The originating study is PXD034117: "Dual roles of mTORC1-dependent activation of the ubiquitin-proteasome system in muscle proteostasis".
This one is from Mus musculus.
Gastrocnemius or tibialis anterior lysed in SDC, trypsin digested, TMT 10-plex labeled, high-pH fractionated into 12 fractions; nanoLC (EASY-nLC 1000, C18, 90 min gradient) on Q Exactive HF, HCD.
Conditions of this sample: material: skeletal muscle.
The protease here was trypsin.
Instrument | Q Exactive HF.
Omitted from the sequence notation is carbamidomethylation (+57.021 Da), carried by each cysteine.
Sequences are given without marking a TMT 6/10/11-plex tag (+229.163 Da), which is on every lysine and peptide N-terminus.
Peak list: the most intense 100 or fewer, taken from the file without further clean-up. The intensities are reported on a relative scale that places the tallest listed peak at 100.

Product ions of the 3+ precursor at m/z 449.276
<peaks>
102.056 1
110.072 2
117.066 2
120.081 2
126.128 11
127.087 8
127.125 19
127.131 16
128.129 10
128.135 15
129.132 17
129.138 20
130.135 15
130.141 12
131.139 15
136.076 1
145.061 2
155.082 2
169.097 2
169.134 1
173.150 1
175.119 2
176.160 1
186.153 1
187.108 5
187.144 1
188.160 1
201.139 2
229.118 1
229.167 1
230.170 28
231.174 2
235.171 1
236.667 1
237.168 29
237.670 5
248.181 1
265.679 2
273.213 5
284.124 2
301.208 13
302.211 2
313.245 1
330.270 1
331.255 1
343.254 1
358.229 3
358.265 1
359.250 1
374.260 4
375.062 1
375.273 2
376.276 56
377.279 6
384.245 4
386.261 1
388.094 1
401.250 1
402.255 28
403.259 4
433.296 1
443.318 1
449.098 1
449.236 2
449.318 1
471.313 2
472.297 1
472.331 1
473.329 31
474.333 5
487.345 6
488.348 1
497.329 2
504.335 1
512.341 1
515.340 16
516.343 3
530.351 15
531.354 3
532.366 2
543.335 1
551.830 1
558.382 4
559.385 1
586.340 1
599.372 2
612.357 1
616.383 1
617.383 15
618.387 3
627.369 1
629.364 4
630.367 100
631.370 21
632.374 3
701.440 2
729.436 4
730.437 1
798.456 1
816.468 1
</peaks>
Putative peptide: ATIDVSGPK (99%)
Modified residues: only the fixed ones
Chemical formula: C54[13C]8H106N12[15N]2O18
Monoisotopic mass: 1344.8019 Da
Intensity explained: 91%
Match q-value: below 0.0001
Neutral mass: 1344.806 Da
Residues whose order the peaks leave open: none
What each peak is: SG-CO internal = 117.066; tag reporter = 126.128; GP-CO internal = 127.087; tag reporter = 127.125; tag reporter = 127.131; tag reporter = 128.129; tag reporter = 128.135; tag reporter = 129.132; tag reporter = 129.138; tag reporter = 130.135; tag reporter = 130.141; tag reporter = 131.139; SG internal = 145.061; GP internal = 155.082; VS-H2O internal = 169.097; VS internal = 187.108; ID internal = 229.118; cleaved tag = 230.170; cleaved tag isotope = 231.174; y(2) 2+ = 237.168; y(2) 2+ isotope = 237.670; y(3) 2+ = 265.679; a(1) = 273.213; b(1) = 301.208; b(1) isotope = 302.211; y(1)-H2O = 358.265; y(1)-NH3 = 359.250; a(2) = 374.260; y(1) = 376.276; y(1) isotope = 377.279; b(2)-H2O = 384.245; b(2) = 402.255; b(2) isotope = 403.259; y(2) = 473.329; y(2) isotope = 474.333; a(3) = 487.345; a(3) isotope = 488.348; b(3)-H2O = 497.329; y(3)-H2O = 512.341; b(3) = 515.340; b(3) isotope = 516.343; y(3) = 530.351; y(3) isotope = 531.354; y(4)-H2O = 599.372; b(4)-H2O = 612.357; y(4) = 617.383; y(4) isotope = 618.387; b(4) = 630.367; b(4) isotope = 631.370; b(4) 2nd isotope = 632.374; a(5) = 701.440; b(5) = 729.436; b(5) isotope = 730.437; b(6)-H2O = 798.456; b(6) = 816.468